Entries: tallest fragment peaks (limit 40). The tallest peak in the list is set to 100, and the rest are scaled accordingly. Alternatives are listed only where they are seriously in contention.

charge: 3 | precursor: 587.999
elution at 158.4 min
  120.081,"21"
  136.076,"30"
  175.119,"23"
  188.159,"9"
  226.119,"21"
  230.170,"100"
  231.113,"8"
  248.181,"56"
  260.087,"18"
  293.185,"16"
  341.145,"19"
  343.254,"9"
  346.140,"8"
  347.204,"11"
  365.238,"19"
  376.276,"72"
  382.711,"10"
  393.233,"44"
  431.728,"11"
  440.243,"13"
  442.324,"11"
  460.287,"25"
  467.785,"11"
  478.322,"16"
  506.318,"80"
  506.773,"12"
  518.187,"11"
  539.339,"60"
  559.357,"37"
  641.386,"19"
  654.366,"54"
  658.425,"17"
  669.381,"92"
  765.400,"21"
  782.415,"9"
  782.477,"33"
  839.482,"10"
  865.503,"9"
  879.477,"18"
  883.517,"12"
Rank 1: [+229.1629]-YLYLTPQDYK[+229.1629] (prob. 99%)
Modifications: a TMT 6/10/11-plex tag on the N-terminus and a TMT 6/10/11-plex tag on K10; Explained intensity: 67%; Cleavages seen: 7 of 9; From protein: Acetyl-CoA carboxylase 1 (ACACA, Q13085); Location: 1750-1759; Taxon: Homo sapiens; Neutral mass: 1760.975 Da; Order not shown by the fragments: L4-T5, P6-Q7
Annotation:
  136.076 immonium Y
  226.119 int(PQ)
  230.170 cleaved tag
  341.145 int(PQD)
  365.238 a1
  376.276 y1
  382.711 y4-H2O^2
  393.233 b1
  431.728 y5-NH3^2
  440.243 y5^2
  478.322 a2
  506.318 b2
  539.339 y2
  641.386 a3
  654.366 y3
  669.381 b3
  765.400 y4-NH3
  865.503 b5-H2O
  879.477 y5
  883.517 b5

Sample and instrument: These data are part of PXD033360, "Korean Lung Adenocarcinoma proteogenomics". Sample: Homo sapiens. Recorded for this sample: material: lung tissue; clinical group: never-smoker lung adenocarcinoma without EGFR or ALK alteration; extract: tryptic peptides, high-pH reversed-phase fraction, global proteome; fraction: 18. The enzyme used for digestion was trypsin. MS2 spectra: HCD, acquired on Q Exactive.